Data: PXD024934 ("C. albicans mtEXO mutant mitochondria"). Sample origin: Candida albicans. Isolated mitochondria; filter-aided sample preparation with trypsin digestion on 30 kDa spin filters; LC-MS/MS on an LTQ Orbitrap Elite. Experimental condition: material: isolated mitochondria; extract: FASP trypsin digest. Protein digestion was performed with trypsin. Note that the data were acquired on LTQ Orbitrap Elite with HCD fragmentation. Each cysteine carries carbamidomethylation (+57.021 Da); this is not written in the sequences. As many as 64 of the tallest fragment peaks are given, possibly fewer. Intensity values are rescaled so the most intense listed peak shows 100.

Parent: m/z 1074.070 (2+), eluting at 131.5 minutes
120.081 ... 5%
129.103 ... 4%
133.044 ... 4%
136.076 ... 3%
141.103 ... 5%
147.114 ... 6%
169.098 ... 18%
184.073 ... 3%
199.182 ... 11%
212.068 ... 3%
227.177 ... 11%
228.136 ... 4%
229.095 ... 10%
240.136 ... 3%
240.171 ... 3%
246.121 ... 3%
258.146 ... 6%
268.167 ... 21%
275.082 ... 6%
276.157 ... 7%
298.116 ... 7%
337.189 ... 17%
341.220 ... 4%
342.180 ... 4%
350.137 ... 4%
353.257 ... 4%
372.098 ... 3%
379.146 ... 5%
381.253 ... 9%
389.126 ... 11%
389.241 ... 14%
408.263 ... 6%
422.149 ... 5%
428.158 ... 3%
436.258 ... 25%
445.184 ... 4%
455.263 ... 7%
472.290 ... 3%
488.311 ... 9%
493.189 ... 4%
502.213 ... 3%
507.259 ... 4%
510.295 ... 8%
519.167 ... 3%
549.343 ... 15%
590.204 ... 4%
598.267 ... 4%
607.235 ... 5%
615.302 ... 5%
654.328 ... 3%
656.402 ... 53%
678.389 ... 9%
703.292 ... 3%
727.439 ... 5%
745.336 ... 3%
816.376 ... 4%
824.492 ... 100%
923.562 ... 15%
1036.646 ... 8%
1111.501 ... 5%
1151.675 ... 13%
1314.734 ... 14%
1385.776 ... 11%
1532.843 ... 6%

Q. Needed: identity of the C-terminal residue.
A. K = lysine.

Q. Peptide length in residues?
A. 19 residues.

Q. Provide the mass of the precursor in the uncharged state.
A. Take the m/z, subtract 1.00728, multiply what remains by 2, and you get 2146.125 Da.

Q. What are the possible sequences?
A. ILNNCFAYDLVPAPAVIEK
Chance of being right: 99%
Runners-up: none close

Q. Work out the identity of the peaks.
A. 120.08 = immonium F | 129.10 = y1-H2O | 133.04 = immonium C(cam) | 136.08 = immonium Y | 141.10 = int. PA-CO | 147.11 = y1 | 169.10 = int. PA | 199.18 = a2 | 227.18 = b2 | 228.14 = int. LN | 229.10 = int. NN | 240.14 = int. APA | 258.15 = y2-H2O | 268.17 = int. VPA | 275.08 = int. NC | 276.16 = y2 | 337.19 = int. PAPA | 341.22 = b3 | 342.18 = int. LNN | 350.14 = int. AYD | 379.15 = int. CFA | 381.25 = int. LVPA | 389.13 = int. NNC | 389.24 = y3 | 422.15 = int. NCF | 436.26 = int. PAPAV | 455.26 = b4 | 488.31 = y4 | 493.19 = int. NCFA | 502.21 = int. LNNC | 510.30 = int. PAVIE | 549.34 = int. PAPAVI | 598.27 = b5-NH3 | 656.40 = y6 | 727.44 = y7 | 745.34 = b6-NH3 | 816.38 = b7-NH3 | 824.49 = y8 | 923.56 = y9 | 1036.65 = y10 | 1111.50 = b9 | 1151.68 = y11 | 1314.73 = y12 | 1385.78 = y13 | 1532.84 = y14

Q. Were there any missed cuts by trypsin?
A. None were missed.